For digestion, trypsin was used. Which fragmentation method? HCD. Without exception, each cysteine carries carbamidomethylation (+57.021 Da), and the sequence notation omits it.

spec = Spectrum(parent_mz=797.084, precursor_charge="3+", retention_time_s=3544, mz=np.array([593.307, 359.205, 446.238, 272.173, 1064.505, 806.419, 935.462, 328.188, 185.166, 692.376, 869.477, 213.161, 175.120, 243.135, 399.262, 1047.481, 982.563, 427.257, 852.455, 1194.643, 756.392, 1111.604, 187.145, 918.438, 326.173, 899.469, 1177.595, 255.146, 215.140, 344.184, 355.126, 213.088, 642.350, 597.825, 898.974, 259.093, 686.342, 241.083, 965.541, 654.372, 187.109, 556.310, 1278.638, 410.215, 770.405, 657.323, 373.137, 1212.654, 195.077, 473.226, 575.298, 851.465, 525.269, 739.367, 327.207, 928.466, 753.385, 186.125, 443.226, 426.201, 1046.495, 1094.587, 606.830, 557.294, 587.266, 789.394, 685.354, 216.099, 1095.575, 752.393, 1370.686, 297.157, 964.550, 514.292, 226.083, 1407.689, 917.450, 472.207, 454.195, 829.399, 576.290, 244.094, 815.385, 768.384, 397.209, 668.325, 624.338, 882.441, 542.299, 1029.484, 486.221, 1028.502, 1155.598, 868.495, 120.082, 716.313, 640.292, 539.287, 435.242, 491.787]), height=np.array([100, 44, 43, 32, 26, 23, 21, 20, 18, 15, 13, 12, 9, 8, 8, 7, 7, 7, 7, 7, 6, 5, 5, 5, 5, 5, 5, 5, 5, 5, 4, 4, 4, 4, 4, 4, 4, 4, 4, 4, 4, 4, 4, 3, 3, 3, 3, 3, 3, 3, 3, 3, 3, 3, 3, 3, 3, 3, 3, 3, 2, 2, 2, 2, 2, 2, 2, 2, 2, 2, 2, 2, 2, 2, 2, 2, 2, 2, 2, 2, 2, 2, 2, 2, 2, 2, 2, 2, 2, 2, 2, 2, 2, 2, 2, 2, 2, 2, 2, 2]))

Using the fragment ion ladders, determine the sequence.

Converting the precursor at m/z 797.084 (3+) to neutral mass gives 2388.230 Da.

y series read C-terminus first; origin at water plus a proton (19.018):
y1 175.120: +156.102 = R
y2 272.173: +97.053 = P
y3 359.205: +87.032 = S
y4 446.238: +87.033 = S
y5 593.307: +147.069 = F
y6 692.376: +99.069 = V
y7 806.419: +114.043 = N
y8 935.462: +129.043 = E
y9 1064.505: +129.043 = E
y10 1177.595: +113.090 = L/I
y11 1278.638: +101.043 = T
y12 1407.689: +129.051 = E
MH+ - last y ion: 981.55 = an open gap

b series read N-terminus first; origin at a proton (1.007):
b2 213.161: +212.154 = a gap that could be L/I + V
b3 328.188: +115.027 = perhaps D
b4 427.257: +99.069 = V
b5 514.292: +87.035 = S
b6 642.350: +128.058 = Q
b7 756.392: +114.042 = N
b8 869.477: +113.085 = L/I
b9 982.563: +113.086 = L/I
b10 1111.604: +129.041 = E
b11 1212.654: +101.050 = T

The steps fix (212.154 Da)(115.027 Da)VSQNLLETLEENVFSSPR, where a mass stands for residues that they leave open. Read L as L or I.

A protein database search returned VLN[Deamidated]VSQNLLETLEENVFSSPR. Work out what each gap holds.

- VL: calculated 212.152, observed 212.154
- N[Deamidated]: calculated 115.027, observed 115.027
Its calculated mass is 2388.217 Da, and the precursor gives 2388.230.

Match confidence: 0.99
Matched peaks:
m/z 120.082: imm(F)
m/z 175.120: y1
m/z 185.166: a2
m/z 187.109: int(VS)
m/z 187.145: int(TL-CO)
m/z 213.161: b2
m/z 215.140: int(TL)
m/z 216.099: int(SQ)
m/z 226.083: int(EN-H2O)
m/z 241.083: int(EE-H2O)
m/z 243.135: int(LE)
m/z 244.094: int(EN)
m/z 255.146: y2-NH3
m/z 259.093: int(EE)
m/z 272.173: y2
m/z 297.157: y5++
m/z 326.173: int(LET-H2O)
m/z 328.188: b3
m/z 344.184: int(LET)
m/z 355.126: int(EEN-H2O)
m/z 359.205: y3
m/z 373.137: int(EEN)
m/z 399.262: a4
m/z 427.257: b4
m/z 443.226: int(SQNL)
m/z 446.238: y4
m/z 472.207: int(EENV)
m/z 473.226: int(ETLE)
m/z 486.221: int(LEEN)
m/z 514.292: b5
m/z 575.298: y5-H2O
m/z 593.307: y5
m/z 624.338: b6-H2O
m/z 642.350: b6
m/z 692.376: y6
m/z 739.367: b7-NH3
m/z 756.392: b7
m/z 789.394: y7-NH3
m/z 806.419: y7
m/z 851.465: b8-H2O
m/z 852.455: b8-NH3
m/z 869.477: b8
m/z 917.450: y8-H2O
m/z 918.438: y8-NH3
m/z 935.462: y8
m/z 964.550: b9-H2O
m/z 965.541: b9-NH3
m/z 982.563: b9
m/z 1046.495: y9-H2O
m/z 1047.481: y9-NH3
m/z 1064.505: y9
m/z 1094.587: b10-NH3
m/z 1111.604: b10
m/z 1177.595: y10
m/z 1194.643: b11-H2O
m/z 1212.654: b11
m/z 1278.638: y11
m/z 1407.689: y12